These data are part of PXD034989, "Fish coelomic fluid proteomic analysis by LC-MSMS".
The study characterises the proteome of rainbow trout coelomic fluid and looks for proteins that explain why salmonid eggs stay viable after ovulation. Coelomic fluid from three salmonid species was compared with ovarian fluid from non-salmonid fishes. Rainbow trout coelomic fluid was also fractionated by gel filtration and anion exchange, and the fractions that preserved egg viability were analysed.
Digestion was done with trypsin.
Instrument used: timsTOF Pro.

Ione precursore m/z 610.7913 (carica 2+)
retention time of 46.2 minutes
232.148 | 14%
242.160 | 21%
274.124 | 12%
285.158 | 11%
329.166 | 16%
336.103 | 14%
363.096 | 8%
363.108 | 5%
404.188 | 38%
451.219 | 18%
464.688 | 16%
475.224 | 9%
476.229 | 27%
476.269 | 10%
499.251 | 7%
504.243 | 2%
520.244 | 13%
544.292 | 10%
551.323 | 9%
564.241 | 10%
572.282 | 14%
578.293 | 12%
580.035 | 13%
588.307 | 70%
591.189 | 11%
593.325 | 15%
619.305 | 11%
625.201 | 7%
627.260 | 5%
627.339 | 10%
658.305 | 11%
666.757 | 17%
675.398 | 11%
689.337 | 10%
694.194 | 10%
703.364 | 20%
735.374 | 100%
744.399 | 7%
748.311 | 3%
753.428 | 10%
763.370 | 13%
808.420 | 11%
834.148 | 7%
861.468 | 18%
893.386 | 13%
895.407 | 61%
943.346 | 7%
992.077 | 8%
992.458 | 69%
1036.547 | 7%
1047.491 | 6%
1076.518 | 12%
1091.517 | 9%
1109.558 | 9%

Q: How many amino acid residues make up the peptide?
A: Residues: 11.

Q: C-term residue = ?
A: That is arginine (R).

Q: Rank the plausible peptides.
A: EVPC[Carbamidomethyl]FIAGDGR
Reliability: 0.99
Other candidates: nothing close

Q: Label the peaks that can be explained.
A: y7 735.374; y6 588.307; y9 992.458; y8 895.407; y4 404.188; y5 475.224; y10 1091.517

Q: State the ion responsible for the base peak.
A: Assignment for m/z 735.374: y7, i.e. the last 7 residues (FIAGDGR), charge 1+.

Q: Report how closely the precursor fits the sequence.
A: Theoretical m/z 610.7901; mass error +2.0 ppm.

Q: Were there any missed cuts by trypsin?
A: Count: 0.